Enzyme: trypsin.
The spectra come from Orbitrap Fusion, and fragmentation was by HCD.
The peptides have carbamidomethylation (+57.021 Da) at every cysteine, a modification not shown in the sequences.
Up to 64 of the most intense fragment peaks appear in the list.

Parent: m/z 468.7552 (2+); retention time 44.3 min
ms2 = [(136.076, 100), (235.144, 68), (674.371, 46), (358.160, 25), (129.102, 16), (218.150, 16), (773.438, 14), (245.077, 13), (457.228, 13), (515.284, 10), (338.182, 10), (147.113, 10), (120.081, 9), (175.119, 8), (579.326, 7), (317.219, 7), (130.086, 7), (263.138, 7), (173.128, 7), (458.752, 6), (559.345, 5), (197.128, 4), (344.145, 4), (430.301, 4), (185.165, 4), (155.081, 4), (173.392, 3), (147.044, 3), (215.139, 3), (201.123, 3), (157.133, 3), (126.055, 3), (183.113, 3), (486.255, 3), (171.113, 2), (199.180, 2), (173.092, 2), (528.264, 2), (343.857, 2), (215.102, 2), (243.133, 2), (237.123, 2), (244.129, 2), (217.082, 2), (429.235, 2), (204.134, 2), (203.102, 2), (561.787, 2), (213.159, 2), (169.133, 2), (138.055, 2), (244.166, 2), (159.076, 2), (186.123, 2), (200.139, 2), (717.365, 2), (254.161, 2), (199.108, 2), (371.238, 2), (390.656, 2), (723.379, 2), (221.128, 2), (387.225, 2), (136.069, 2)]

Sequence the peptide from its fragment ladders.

For precursor m/z 468.7552 and charge 2+: neutral mass 935.496 Da.

Reading the y ions from the C-terminus, with water plus a proton (19.018) as the start:
y1 147.113: +128.095 = K
y2 218.150: +71.037 = A
y3 317.219: +99.069 = V
y4 430.301: +113.082 = L/I
y5 559.345: +129.044 = E
y6 674.371: +115.026 = D
y7 773.438: +99.067 = V
From the end of the y ladder to the whole peptide (MH+): 163.07 = Y

YVDELVAK is the matched peptide, and its calculated mass is 935.496 Da. The steps do not tell L from I, so the letters chosen there are not shown by the ladders.

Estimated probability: 99%
What each peak is:
* 136.08 = immonium Y
* 235.14 = a2
* 674.37 = y6
* 358.16 = internal DEL
* 129.10 = y1-H2O
* 218.15 = y2
* 773.44 = y7
* 245.08 = internal DE
* 457.23 = internal VDEL
* 147.11 = y1
* 317.22 = y3
* 130.09 = y1-NH3
* 263.14 = b2
* 559.35 = y5
* 344.15 = internal VDE
* 430.30 = y4
* 185.17 = internal LV-CO
* 215.14 = internal EL-CO
* 201.12 = y2-NH3
* 171.11 = internal VA
* 215.10 = internal VD
* 243.13 = internal EL
* 217.08 = internal DE-CO
* 213.16 = internal LV
* 200.14 = y2-H2O
* 387.23 = y7^2